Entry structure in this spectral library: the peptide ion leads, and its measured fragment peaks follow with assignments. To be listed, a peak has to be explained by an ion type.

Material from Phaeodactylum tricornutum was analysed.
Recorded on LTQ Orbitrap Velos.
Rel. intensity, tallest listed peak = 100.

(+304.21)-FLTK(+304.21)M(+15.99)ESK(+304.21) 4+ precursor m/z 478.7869
102.055 9.0 (immonium E)
269.678 7.5 (y2^2)
305.215 28.8 (tag ion)
398.727 5.1 (y4-H2O^2)
451.316 33.7 (y1)
538.347 100.0 (y2)
540.836 7.6 (b4-H2O^2)
549.841 98.2 (b4^2)
614.876 8.0 (b5-NH3^2)
623.376 13.2 (b5^2)
623.881 40.7 (y5^2)
649.379 18.6 (y3-H2O)
665.392 9.1 (y6-H2O^2)
667.391 35.6 (y3)
674.403 13.1 (y6^2)
687.892 4.9 (b6^2)
730.949 14.0 (y7^2)
814.458 26.2 (y4)
Match probability: 99%

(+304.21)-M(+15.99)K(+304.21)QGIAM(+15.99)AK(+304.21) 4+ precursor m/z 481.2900
305.215 10.3 (tag ion)
370.716 7.0 (y4^2)
442.776 24.9 (b2^2)
451.315 56.2 (y1)
452.245 7.8 (b1)
465.287 39.1 (parent-CH4SO^4)
465.537 31.9 (parent-CH4SO^4 13C)
506.805 36.3 (b3^2)
522.352 77.6 (y2)
535.315 100.0 (b4^2)
591.858 49.0 (b5^2)
605.390 8.2 (y3-CH4SO)
627.376 56.4 (b6^2)
669.389 21.8 (y3)
676.426 15.8 (y4-CH4SO)
700.893 13.4 (b7^2)
740.425 24.6 (y4)
Match probability: 99%

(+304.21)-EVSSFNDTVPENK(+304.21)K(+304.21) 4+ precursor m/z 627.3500
305.215 3.4 (tag ion)
408.590 15.4 (y5^3)
434.254 7.3 (b1)
451.316 13.3 (y1)
499.333 4.5 (y3^2)
533.323 8.1 (b2)
563.856 2.3 (y4^2)
602.347 3.1 (b3-H2O)
612.381 100.0 (y5^2)
620.356 3.8 (b3)
661.916 7.6 (y6^2)
689.376 7.2 (b4-H2O)
707.387 8.5 (b4)
712.438 4.4 (y7^2)
769.952 4.7 (y8^2)
826.978 4.3 (y9^2)
836.445 2.8 (b5-H2O)
854.456 6.4 (b5)
968.494 3.0 (b6)
1083.524 5.3 (b7)
1166.562 10.5 (b8-H2O)
1184.577 4.3 (b8)
1283.642 2.6 (b9)
Match probability: 99%